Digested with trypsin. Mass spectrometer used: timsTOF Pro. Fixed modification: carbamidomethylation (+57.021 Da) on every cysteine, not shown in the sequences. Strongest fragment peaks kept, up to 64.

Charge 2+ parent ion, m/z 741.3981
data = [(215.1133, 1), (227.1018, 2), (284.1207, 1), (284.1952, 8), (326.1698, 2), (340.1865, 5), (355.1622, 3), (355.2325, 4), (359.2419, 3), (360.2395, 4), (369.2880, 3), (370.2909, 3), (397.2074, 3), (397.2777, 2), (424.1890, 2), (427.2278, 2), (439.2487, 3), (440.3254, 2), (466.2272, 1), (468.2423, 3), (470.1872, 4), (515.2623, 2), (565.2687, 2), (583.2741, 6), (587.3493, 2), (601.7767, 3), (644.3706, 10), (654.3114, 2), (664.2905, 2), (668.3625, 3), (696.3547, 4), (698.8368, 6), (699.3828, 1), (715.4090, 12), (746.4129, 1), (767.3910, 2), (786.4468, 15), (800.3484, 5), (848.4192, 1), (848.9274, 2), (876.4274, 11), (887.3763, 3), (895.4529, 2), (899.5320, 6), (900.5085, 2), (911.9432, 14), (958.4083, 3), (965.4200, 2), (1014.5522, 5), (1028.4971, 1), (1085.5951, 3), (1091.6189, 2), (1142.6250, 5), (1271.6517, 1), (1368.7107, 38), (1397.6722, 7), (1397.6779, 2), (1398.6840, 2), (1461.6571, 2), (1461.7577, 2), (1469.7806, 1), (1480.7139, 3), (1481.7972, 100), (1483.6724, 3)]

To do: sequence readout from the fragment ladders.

The precursor at m/z 741.3981, charge 2+, has a neutral mass of 1480.782 Da.

y ions, from the C-terminus, starting at water plus a proton (19.018):
y ion 359.2419: +340.2241 = a gap that this step does not resolve
y ion 587.3493: +228.1074 = tentatively D + L/I, or E + V, or M + P, order unknown
y ion 644.3706: +57.0213 = G
y ion 715.4090: +71.0384 = A
y ion 786.4468: +71.0378 = A
y ion 899.5320: +113.0852 = L/I
y ion 1014.5522: +115.0202 = D
y ion 1085.5951: +71.0429 = A
y ion 1142.6250: +57.0299 = G
y ion 1271.6517: +129.0267 = E
y ion 1368.7107: +97.0590 = P
Delta mass, final y ion to intact peptide (MH+): 113.08 = L/I

b ladder as read from the N-terminus, with a proton (1.007) as the base:
b ion 340.1865: +339.1792 = a gap that this step does not resolve
b ion 397.2074: +57.0209 = G
b ion 468.2423: +71.0349 = A
b ion 583.2741: +115.0318 = D
b ion 696.3547: +113.0806 = L/I
b ion 767.3910: +71.0363 = A
b ion 895.4529: +128.0619 = tentatively Q, or A + G, order unknown

These singly charged ions give only part of the sequence: LPEGADLAAG{228.1074}{340.2241}. Mass does not tell L from I, so L stands for either.

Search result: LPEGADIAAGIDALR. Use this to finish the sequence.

Gap 228.1074 -> ID (228.111)
Gap 340.2241 -> ALR (340.222)
Whole peptide: calculated 1480.789 Da, measured 1480.782.

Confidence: 99%
Fragment ions: b3 340.1865, internal PEGA 355.1622, y3 359.2419, b4 397.2074, b5 468.2423, internal PEGAD 470.1872, b6-H2O 565.2687, b6 583.2741, y5 587.3493, y6 644.3706, a7 668.3625, b7 696.3547, y7 715.4090, b8 767.3910, y8 786.4468, b10 895.4529, y9 899.5320, y10 1014.5522, y11 1085.5951, y12 1142.6250, y13 1271.6517, y14 1368.7107, p 1481.7972